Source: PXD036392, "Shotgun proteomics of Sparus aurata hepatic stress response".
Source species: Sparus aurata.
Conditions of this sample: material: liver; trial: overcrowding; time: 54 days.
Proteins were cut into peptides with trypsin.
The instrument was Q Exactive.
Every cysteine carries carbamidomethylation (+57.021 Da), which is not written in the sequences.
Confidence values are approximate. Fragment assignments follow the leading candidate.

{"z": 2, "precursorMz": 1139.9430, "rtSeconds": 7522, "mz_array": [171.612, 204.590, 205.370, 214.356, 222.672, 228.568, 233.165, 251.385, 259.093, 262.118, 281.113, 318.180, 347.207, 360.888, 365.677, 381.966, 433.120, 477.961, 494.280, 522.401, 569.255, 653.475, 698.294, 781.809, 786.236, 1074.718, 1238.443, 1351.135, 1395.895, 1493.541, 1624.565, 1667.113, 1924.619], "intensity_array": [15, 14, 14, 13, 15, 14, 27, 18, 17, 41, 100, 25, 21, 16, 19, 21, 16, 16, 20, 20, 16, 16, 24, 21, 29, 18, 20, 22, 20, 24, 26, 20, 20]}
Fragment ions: 281.113 is y2 +FD; 259.093 is b2 +EE; 1493.541 is b13; 1624.565 is b14 +M; 569.255 is b5-H2O; 698.294 is b6-H2O; 262.118 is internal GFG; 318.180 is internal FGL; 433.120 is internal SDDD
Interpretation: EEAKEESEESDDDMGFGLFD
Estimated probability: 60%